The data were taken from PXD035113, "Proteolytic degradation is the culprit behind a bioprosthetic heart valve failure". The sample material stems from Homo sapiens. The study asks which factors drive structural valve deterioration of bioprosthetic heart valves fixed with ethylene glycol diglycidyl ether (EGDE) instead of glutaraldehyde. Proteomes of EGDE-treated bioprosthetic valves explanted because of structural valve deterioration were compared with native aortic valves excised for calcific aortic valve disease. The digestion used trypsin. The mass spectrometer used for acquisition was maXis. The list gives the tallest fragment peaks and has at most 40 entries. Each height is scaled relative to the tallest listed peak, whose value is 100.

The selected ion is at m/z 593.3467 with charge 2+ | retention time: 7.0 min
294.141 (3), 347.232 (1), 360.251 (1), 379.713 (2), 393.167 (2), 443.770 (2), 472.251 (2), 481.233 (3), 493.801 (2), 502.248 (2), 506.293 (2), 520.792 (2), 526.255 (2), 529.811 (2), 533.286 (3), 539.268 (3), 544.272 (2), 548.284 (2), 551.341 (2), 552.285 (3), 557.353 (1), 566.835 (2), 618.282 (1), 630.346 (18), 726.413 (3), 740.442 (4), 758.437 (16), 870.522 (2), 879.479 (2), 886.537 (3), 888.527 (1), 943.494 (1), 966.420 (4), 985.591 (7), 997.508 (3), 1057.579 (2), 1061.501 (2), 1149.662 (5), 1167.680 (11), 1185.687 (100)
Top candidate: AEVKKPGESLK
Reliability: 0.99
Mods: none | Chemical formula: C52H92N14O17 | Monoisotopic mass: 1184.6765 Da | Share of listed intensity explained: 67% | Protein match: Immunoglobulin heavy variable 5-51 (IGHV5-51, A0A0C4DH38) | Residues: 28-38 | Taxon: Homo sapiens | Peptide ends: one end was not made by the enzyme
Matched peaks: 347.232 is y3, 443.770 is y8++, 533.286 is y5, 630.346 is y6, 740.442 is y7-H2O, 758.437 is y7, 886.537 is y8, 985.591 is y9, 1185.687 is parent